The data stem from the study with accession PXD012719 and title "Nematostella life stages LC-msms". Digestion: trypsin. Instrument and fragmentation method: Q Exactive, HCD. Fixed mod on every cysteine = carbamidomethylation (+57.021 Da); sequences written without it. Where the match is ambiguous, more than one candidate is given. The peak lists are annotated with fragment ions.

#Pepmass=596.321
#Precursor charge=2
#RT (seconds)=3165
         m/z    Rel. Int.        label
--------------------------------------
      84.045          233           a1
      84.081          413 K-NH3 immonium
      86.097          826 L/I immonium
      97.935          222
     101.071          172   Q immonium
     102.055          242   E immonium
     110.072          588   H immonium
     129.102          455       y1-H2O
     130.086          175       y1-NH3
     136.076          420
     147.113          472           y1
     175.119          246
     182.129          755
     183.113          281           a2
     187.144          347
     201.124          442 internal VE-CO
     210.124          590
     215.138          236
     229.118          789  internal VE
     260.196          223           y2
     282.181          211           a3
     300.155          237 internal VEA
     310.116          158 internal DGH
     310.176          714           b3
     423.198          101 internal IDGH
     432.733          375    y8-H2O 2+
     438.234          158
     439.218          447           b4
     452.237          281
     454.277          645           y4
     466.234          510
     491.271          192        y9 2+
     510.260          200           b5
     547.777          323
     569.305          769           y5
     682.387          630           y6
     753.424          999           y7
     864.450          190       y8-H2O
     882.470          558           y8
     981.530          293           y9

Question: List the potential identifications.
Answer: (pyro)-QVVEAIDGHIK
ID confidence: near certain, 99%

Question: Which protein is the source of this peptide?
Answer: Uncharacterized protein (NEMVEDRAFT_v1g70058, A7S7J4), residues 17 to 27; the same sequence is also encoded elsewhere (other genes: 3).

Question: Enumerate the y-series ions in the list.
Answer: y1, y2, y4, y5, y6, y7, y8 and y9.